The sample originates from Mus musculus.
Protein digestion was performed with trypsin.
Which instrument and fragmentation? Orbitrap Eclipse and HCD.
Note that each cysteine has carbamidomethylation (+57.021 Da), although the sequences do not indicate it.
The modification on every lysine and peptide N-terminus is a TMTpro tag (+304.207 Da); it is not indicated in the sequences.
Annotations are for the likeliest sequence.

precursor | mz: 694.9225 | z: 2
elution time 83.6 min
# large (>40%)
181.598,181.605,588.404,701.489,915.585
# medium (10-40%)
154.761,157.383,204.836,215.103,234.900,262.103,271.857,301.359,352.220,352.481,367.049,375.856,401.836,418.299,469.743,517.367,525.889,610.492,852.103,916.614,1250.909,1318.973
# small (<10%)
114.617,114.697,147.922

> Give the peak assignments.
262.103: y(2) | 418.299: b(1) | 517.367: b(2) | 588.404: b(3) | 701.489: b(4) | 915.585: b(6) | 215.103: VD internal

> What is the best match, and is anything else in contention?
LVAIVDVIDQ 99%

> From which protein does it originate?
Large ribosomal subunit protein eL14 (Rpl14, Q9CR57), residues 24 to 33; number of other genes with the same peptide: 1.